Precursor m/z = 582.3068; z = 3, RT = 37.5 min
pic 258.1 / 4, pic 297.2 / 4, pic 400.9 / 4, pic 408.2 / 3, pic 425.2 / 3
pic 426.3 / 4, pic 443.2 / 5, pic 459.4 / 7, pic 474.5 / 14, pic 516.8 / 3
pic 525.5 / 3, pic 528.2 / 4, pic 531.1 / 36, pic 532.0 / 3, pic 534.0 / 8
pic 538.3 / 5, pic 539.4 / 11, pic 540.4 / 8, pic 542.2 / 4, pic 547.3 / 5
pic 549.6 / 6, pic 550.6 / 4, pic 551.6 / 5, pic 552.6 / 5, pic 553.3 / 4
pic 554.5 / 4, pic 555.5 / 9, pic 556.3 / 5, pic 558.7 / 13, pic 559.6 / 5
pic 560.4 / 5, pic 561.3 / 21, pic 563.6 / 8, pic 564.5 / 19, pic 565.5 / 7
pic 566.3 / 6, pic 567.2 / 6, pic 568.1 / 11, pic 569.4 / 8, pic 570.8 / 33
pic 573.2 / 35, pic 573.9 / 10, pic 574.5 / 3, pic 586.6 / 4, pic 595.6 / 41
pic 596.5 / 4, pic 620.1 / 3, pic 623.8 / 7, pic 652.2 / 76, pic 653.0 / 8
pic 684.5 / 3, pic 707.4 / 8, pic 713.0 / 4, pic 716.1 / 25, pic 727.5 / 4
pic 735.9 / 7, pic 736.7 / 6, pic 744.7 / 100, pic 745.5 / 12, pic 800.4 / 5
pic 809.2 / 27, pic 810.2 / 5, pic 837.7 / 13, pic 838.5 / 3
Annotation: {"y4": 459.4, "y7 +VNK": 800.4, "y8++ +M(ox)": 474.5, "y9++ +I": 531.1, "y10++ +E": 595.6, "y11++ +L": 652.2, "y12++ +Q": 716.1, "y13++ +G": 744.7, "y14++ +E": 809.2, "y15++ +G": 837.7, "y15+++": 558.7, "b3 +AGE": 258.1, "b5 +GQ": 443.2, "b11-H2O++": 570.8}
Rank 1: AGEGQLEIM(ox)VNKGNIR, 0.99
Mods: oxidation on M9
Elemental formula: C72H125N23O25S
Error: +2.7 ppm
Share of listed intensity explained: 54%
Backbone bonds with an ion: 10 of 15
Neutral mass: 1743.899 Da

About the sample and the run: The sample comes from Magallana gigas. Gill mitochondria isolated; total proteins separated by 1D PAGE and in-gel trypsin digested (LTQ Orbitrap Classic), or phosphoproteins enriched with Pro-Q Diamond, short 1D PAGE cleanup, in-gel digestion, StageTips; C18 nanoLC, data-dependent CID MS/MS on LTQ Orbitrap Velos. The proteins underwent trypsin digestion. Precursor fragmentation: CID. Fragments were measured at unit resolution, so match them within 0.5 m/z.